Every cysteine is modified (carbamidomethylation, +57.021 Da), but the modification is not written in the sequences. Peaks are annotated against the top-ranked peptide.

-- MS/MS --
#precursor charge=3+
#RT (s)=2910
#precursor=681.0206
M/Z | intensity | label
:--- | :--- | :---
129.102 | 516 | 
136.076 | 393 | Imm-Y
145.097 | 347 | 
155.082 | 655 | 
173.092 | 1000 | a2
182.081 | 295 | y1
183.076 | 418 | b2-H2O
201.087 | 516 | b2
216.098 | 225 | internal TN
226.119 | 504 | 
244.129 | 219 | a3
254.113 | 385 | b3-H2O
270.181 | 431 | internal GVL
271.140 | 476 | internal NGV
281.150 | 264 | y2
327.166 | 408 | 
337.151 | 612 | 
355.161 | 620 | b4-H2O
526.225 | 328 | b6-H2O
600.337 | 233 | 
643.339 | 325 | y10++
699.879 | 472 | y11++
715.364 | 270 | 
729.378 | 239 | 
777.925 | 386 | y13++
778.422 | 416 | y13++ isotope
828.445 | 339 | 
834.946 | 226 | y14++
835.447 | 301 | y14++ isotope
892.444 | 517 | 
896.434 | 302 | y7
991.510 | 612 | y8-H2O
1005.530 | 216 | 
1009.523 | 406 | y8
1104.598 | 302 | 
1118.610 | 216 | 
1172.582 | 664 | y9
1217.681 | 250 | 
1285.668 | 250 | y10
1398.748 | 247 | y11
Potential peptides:
  EAATNGVLLYLDKEDKVY 0.99
Mods: none
Chemical formula: C92H145N21O31
Theoretical neutral mass: 2040.0415 Da
Error: -0.8 ppm
Protein match: Cerebellin-4 (CBLN4, Q9NTU7)
Organism: Homo sapiens

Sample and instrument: Biological source: Homo sapiens. Fragmentation method: HCD.